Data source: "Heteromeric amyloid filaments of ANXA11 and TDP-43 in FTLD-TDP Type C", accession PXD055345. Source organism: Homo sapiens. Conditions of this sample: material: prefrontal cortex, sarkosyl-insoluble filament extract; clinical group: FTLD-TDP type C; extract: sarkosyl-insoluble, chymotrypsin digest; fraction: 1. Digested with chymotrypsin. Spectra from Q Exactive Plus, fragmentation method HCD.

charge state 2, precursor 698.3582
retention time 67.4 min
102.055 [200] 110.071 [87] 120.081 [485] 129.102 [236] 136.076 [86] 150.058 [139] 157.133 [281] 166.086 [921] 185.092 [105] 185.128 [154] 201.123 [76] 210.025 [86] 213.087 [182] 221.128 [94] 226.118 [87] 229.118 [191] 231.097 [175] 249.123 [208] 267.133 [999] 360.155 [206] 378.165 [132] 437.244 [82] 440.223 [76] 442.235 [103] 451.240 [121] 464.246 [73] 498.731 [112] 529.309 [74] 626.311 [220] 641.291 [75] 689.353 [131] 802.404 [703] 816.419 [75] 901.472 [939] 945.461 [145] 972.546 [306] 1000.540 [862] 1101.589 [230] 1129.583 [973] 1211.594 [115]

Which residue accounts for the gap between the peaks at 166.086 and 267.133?
A difference of 101.047 is observed; it matches threonine (T), residue mass 101.048.

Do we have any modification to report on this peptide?
Modifications to report: none.

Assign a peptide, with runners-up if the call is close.
ALTSRTGDVVETF
Probability correct: 0.99

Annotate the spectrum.
mz,ion
102.06,immonium E
120.08,immonium F
157.13,a2
166.09,y1
185.13,b2
201.12,internal VE-CO
213.09,internal ET-H2O
229.12,internal VE
231.10,internal ET
249.12,y2-H2O
267.13,y2
378.17,y3-H2O
442.24,b9-H2O++
451.24,b9++
529.31,b5
689.35,precursor-H2O++
802.40,b8
901.47,b9
972.55,a10
1000.54,b10
1101.59,a11
1129.58,b11
1211.59,y11

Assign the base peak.
m/z 267.133 = y2; the last 2 residues (TF), charge 1+.

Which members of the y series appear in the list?
y1, y2 and y11.